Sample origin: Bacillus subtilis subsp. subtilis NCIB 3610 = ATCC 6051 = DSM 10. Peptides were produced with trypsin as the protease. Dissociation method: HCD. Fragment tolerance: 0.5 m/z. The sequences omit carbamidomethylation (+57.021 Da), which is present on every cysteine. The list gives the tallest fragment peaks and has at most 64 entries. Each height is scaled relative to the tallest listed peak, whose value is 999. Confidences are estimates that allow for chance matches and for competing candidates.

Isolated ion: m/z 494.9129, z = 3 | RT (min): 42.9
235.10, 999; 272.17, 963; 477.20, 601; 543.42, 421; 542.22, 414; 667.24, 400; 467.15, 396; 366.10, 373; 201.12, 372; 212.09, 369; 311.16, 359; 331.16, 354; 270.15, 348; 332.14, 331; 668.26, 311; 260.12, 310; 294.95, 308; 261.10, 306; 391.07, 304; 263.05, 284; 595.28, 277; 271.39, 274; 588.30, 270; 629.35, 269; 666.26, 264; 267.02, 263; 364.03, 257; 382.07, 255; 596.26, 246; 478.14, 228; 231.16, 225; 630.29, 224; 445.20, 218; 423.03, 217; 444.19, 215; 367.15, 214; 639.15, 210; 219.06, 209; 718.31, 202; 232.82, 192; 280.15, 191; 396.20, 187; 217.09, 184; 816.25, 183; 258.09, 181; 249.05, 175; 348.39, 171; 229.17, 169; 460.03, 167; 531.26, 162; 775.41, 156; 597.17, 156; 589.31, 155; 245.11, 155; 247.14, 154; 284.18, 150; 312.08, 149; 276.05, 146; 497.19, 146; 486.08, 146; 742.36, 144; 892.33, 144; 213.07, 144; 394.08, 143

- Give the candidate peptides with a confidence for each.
  DFQFENNGSLAIK, probability 99%

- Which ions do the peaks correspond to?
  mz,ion
235.10,a2
260.12,y2
263.05,b2
294.95,y6++
331.16,y3
391.07,b3 or b6++
444.19,y4
531.26,y5
588.30,y6
667.24,b5